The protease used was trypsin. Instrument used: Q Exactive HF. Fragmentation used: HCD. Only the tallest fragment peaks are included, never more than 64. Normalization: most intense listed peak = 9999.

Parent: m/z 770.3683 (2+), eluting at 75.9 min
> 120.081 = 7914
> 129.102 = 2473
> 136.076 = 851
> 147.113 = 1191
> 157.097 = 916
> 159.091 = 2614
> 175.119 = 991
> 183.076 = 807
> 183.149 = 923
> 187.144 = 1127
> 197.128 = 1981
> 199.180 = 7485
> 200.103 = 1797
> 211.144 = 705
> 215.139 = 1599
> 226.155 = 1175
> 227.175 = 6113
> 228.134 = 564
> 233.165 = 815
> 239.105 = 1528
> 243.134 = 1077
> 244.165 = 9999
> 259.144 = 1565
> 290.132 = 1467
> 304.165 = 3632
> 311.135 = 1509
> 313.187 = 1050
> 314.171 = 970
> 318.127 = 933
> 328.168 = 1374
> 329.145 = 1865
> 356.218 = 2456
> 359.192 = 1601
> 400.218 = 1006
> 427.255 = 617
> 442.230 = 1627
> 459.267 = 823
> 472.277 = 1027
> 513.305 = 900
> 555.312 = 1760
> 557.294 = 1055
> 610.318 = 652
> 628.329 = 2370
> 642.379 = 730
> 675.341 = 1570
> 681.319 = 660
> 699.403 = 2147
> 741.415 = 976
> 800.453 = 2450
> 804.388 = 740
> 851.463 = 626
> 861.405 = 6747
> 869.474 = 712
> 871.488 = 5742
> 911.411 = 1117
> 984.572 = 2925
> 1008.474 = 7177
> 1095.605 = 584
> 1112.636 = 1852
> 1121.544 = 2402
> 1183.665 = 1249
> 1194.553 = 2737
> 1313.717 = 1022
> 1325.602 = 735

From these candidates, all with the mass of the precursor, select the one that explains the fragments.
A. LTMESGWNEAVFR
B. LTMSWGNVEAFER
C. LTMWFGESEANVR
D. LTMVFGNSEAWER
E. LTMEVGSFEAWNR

C
Number of matched b and y ions: 4 for A, 5 for B, 9 for C, 5 for D and 4 for E.

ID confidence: high
Assigned peaks: 175.119 [y1]; 459.267 [y4]; 675.341 [y6]; 804.388 [y7]; 861.405 [y8]; 1008.474 [y9]; 1194.553 [y10]; 1325.602 [y11]; 215.139 [b2]; 197.128 [b2-H2O]; 328.168 [b3-H2O]; 187.144 [a2]; 120.081 [immonium F]; 159.091 [immonium W]